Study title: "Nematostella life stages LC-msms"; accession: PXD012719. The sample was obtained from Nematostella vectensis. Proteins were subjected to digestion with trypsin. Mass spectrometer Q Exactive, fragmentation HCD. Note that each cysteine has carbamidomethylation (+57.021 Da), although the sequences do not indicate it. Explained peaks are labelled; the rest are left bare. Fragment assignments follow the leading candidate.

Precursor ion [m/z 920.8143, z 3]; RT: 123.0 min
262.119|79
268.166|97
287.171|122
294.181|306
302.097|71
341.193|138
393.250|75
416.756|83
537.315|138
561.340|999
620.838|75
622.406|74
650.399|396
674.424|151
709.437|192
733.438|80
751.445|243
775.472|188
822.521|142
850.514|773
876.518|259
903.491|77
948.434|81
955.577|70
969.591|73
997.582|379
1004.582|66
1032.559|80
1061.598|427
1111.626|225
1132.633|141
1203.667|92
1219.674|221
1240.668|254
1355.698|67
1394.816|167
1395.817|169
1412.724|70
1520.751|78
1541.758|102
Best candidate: no reliable match
Measured neutral mass: 2759.421 Da